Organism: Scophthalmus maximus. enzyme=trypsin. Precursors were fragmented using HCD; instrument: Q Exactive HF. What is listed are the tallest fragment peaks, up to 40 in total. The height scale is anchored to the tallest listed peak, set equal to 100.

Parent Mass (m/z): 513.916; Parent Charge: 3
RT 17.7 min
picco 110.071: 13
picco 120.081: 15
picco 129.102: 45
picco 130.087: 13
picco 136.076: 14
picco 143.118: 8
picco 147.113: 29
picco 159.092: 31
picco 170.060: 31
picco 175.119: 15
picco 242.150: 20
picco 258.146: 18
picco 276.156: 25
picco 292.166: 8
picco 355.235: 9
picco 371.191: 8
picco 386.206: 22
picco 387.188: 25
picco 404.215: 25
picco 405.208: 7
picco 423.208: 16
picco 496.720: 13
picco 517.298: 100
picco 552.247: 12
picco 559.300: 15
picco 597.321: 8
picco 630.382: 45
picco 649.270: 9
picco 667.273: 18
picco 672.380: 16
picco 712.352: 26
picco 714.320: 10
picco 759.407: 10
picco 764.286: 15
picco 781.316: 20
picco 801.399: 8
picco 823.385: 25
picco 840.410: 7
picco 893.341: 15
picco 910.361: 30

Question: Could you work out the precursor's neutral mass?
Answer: Subtract 1.00728 from the m/z and multiply the result by 3: 1538.726 Da.

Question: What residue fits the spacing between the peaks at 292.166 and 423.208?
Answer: It works out to 131.042, which fits methionine (M) (residue mass 131.040).

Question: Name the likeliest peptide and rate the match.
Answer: KYMEDNELLQEK (confidence 99%)

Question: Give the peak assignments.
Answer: 517.30 [y4] | 630.38 [y5] | 129.10 [y1-H2O] | 910.36 [b7] | 147.11 [y1] | 387.19 [y3-NH3] | 276.16 [y2] | 404.22 [y3] | 386.21 [y3-H2O] | 242.15 [int(LQ)] | 781.32 [b6] | 258.15 [y2-H2O] | 667.27 [b5] | 423.21 [b3] | 893.34 [b7-NH3] | 764.29 [b6-NH3] | 136.08 [imm Y] | 130.09 [y1-NH3] | 552.25 [b4] | 649.27 [b5-H2O] | 355.24 [int(LLQ)] | 371.19 [int(LQE)] | 292.17 [b2]

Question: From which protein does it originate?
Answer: Endoplasmic reticulum transmembrane protein (F2P81_011380, A0A6A4SVE5), residues 180 to 191 (other genes whose proteins hold it: 2).

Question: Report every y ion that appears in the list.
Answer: y1, y2, y3, y4 and y5.